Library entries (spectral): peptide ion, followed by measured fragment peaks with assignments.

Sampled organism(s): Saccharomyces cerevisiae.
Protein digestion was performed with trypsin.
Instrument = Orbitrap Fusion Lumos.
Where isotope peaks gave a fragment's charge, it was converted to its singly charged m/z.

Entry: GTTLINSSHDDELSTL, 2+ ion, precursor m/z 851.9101
	moz 187.144 | RelativeIntensity 17
	moz 189.087 | RelativeIntensity 29 | id ST internal
	moz 215.139 | RelativeIntensity 19 | id y2-H2O
	moz 224.103 | RelativeIntensity 20
	moz 233.149 | RelativeIntensity 48 | id y2
	moz 242.113 | RelativeIntensity 44 | id b3-H2O
	moz 260.124 | RelativeIntensity 10 | id b3
	moz 284.160 | RelativeIntensity 27
	moz 302.171 | RelativeIntensity 9 | id y3-H2O
	moz 310.176 | RelativeIntensity 7
	moz 320.182 | RelativeIntensity 7 | id y3
	moz 327.203 | RelativeIntensity 6
	moz 328.184 | RelativeIntensity 6
	moz 337.187 | RelativeIntensity 6
	moz 345.213 | RelativeIntensity 10 | id a4
	moz 355.198 | RelativeIntensity 25 | id b4-H2O
	moz 373.209 | RelativeIntensity 19 | id b4
	moz 458.297 | RelativeIntensity 5 | id a5
	moz 468.283 | RelativeIntensity 6 | id b5-H2O
	moz 486.292 | RelativeIntensity 6 | id b5
	moz 497.163 | RelativeIntensity 6 | id HDDE internal
	moz 584.195 | RelativeIntensity 6
	moz 599.283 | RelativeIntensity 5
	moz 610.246 | RelativeIntensity 5
	moz 656.227 | RelativeIntensity 9
	moz 671.227 | RelativeIntensity 10
	moz 679.267 | RelativeIntensity 7
	moz 697.280 | RelativeIntensity 7
	moz 757.276 | RelativeIntensity 6
	moz 769.313 | RelativeIntensity 7
	moz 784.312 | RelativeIntensity 10
	moz 785.271 | RelativeIntensity 26
	moz 870.359 | RelativeIntensity 10
	moz 880.346 | RelativeIntensity 6
	moz 898.355 | RelativeIntensity 49
	moz 967.375 | RelativeIntensity 19
	moz 983.445 | RelativeIntensity 7
	moz 985.384 | RelativeIntensity 7
	moz 1011.438 | RelativeIntensity 28
	moz 1026.486 | RelativeIntensity 7 | id b10
	moz 1050.414 | RelativeIntensity 8
	moz 1068.433 | RelativeIntensity 6
	moz 1080.460 | RelativeIntensity 14
	moz 1086.579 | RelativeIntensity 31
	moz 1098.472 | RelativeIntensity 6
	moz 1112.486 | RelativeIntensity 11
	moz 1124.512 | RelativeIntensity 7
	moz 1141.513 | RelativeIntensity 24 | id b11
	moz 1181.511 | RelativeIntensity 9
	moz 1199.515 | RelativeIntensity 6 | id y11-H2O
	moz 1217.528 | RelativeIntensity 17 | id y11
	moz 1225.560 | RelativeIntensity 5
	moz 1242.562 | RelativeIntensity 14 | id a12
	moz 1252.544 | RelativeIntensity 13 | id b12-H2O
	moz 1270.556 | RelativeIntensity 100 | id b12
	moz 1294.588 | RelativeIntensity 9
	moz 1330.614 | RelativeIntensity 10 | id y12
	moz 1339.591 | RelativeIntensity 5
	moz 1347.606 | RelativeIntensity 5
	moz 1355.646 | RelativeIntensity 17 | id a13
	moz 1365.625 | RelativeIntensity 15 | id b13-H2O
	moz 1383.640 | RelativeIntensity 51 | id b13
	moz 1452.660 | RelativeIntensity 36 | id b14-H2O
	moz 1470.673 | RelativeIntensity 19 | id b14
Conf.: 0.99

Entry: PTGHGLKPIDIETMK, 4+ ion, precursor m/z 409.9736
	moz 183.100 | RelativeIntensity 12
	moz 183.149 | RelativeIntensity 17
	moz 187.071 | RelativeIntensity 7
	moz 197.098 | RelativeIntensity 9 | id b4(2+)
	moz 197.129 | RelativeIntensity 22
	moz 201.124 | RelativeIntensity 11
	moz 215.139 | RelativeIntensity 35
	moz 235.108 | RelativeIntensity 9
	moz 241.658 | RelativeIntensity 11
	moz 243.134 | RelativeIntensity 6
	moz 245.077 | RelativeIntensity 13
	moz 266.161 | RelativeIntensity 6
	moz 268.166 | RelativeIntensity 12
	moz 269.197 | RelativeIntensity 6
	moz 278.154 | RelativeIntensity 20 | id y2
	moz 284.172 | RelativeIntensity 11
	moz 296.136 | RelativeIntensity 6 | id TGH internal
	moz 310.176 | RelativeIntensity 17
	moz 314.183 | RelativeIntensity 9
	moz 326.172 | RelativeIntensity 17 | id PID internal
	moz 361.184 | RelativeIntensity 11
	moz 376.118 | RelativeIntensity 8
	moz 379.202 | RelativeIntensity 20 | id y3
	moz 385.220 | RelativeIntensity 9
	moz 403.235 | RelativeIntensity 7
	moz 436.223 | RelativeIntensity 11
	moz 438.247 | RelativeIntensity 7
	moz 444.283 | RelativeIntensity 8
	moz 450.210 | RelativeIntensity 7 | id b5
	moz 456.257 | RelativeIntensity 19
	moz 466.241 | RelativeIntensity 6
	moz 474.268 | RelativeIntensity 8
	moz 480.282 | RelativeIntensity 15
	moz 490.234 | RelativeIntensity 17 | id y4-H2O
	moz 508.244 | RelativeIntensity 22 | id y4
	moz 549.308 | RelativeIntensity 12
	moz 555.326 | RelativeIntensity 27
	moz 563.295 | RelativeIntensity 16 | id b6
	moz 577.336 | RelativeIntensity 100
	moz 581.341 | RelativeIntensity 11
	moz 605.367 | RelativeIntensity 11
	moz 612.312 | RelativeIntensity 16
	moz 618.409 | RelativeIntensity 6
	moz 621.326 | RelativeIntensity 11 | id y5
	moz 648.377 | RelativeIntensity 7
	moz 668.411 | RelativeIntensity 19
	moz 676.310 | RelativeIntensity 12
	moz 691.389 | RelativeIntensity 19 | id b7
	moz 719.412 | RelativeIntensity 15
	moz 736.356 | RelativeIntensity 18 | id y6
	moz 776.479 | RelativeIntensity 15
	moz 781.495 | RelativeIntensity 12
	moz 789.391 | RelativeIntensity 14
	moz 806.418 | RelativeIntensity 6
	moz 873.532 | RelativeIntensity 37 | id a9
	moz 901.527 | RelativeIntensity 7 | id b9
	moz 919.501 | RelativeIntensity 12
	moz 946.493 | RelativeIntensity 10 | id y8
	moz 988.559 | RelativeIntensity 13 | id a10
	moz 1016.555 | RelativeIntensity 35 | id b10
	moz 1058.565 | RelativeIntensity 6
	moz 1129.637 | RelativeIntensity 7 | id b11
	moz 1227.389 | RelativeIntensity 12
	moz 1260.433 | RelativeIntensity 11
Conf.: 0.99